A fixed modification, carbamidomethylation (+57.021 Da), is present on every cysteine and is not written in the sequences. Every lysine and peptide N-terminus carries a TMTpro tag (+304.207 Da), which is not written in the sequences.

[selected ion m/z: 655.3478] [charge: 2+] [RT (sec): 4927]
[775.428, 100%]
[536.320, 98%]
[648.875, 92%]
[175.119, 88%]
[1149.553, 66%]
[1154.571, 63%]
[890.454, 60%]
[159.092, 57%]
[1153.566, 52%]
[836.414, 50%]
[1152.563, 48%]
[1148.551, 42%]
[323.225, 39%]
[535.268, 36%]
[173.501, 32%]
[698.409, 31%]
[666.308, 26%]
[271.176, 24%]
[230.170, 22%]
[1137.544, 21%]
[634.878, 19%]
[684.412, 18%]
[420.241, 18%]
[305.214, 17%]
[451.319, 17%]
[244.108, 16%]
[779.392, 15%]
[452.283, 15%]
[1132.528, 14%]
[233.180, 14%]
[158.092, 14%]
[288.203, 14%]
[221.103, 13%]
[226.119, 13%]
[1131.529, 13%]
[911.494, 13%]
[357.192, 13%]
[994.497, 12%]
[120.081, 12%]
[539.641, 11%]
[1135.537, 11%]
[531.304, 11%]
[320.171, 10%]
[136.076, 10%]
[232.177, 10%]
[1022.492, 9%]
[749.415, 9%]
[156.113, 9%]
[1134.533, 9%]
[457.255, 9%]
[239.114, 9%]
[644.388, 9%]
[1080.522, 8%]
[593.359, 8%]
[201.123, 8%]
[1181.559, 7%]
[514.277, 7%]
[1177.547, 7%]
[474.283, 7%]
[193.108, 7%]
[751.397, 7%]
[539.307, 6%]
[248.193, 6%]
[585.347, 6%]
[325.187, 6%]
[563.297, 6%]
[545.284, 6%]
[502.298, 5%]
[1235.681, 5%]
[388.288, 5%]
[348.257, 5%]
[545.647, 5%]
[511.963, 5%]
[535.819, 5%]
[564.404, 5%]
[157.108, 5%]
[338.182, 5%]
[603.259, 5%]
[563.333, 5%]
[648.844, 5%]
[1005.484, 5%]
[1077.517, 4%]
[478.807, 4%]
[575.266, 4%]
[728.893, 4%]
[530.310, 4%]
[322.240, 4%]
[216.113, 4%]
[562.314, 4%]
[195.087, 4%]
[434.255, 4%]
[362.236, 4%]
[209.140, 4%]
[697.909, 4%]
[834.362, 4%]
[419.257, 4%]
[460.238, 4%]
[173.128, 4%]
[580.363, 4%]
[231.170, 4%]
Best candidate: DDMLGWIR - 99%
PTMs: only the fixed ones
Elemental formula: C52[13C]7H93N13[15N]2O16S
Mass error: -0.8 ppm
Share of listed intensity explained: 36%
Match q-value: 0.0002
Protein: Rho GTPase activating protein 23 (Arhgap23, F1M2D4)
Position in protein: 821-828
Measured neutral mass: 1308.681 Da
Order not fixed by the main ion series: none
Assigned peaks:
157.11	y1-H2O
158.09	y1-NH3
159.09	immonium W
175.12	y1
271.18	y2-NH3
288.20	y2
305.21	whole tag
357.19	internal-LGW
420.24	b1
457.26	y3-NH3
474.28	y3
514.28	y4-NH3
531.30	y4
535.27	b2
644.39	y5
666.31	b3
751.40	a4
775.43	y6
779.39	b4
836.41	b5
890.45	y7
994.50	a6
1022.49	b6

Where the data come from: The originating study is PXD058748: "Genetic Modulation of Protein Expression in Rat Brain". The biological material was derived from Rattus norvegicus. Sample details: material: whole brain. Digestion enzyme: trypsin. Instrument: Orbitrap Fusion (fragmentation by HCD).